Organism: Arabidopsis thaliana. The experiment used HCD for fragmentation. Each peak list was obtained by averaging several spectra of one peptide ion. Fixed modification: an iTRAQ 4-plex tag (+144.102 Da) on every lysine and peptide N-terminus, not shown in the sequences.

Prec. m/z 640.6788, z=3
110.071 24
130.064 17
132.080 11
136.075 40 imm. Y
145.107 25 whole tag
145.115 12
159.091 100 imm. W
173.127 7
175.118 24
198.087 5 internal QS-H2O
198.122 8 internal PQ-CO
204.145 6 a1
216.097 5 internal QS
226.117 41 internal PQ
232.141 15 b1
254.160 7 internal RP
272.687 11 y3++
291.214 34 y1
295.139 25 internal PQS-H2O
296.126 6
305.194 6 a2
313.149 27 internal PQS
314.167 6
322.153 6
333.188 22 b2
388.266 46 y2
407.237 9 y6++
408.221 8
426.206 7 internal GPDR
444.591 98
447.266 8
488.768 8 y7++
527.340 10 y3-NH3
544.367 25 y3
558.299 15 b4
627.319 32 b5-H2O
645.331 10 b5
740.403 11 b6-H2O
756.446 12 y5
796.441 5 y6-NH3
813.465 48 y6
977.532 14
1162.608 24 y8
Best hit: STPQSIWYGPDRPK
Certainty: high
Formula: C82[13C]6H134N22[15N]2O24
Bond coverage: 11 of 13
Order not fixed by the main ion series: P3-Q4, P10-D11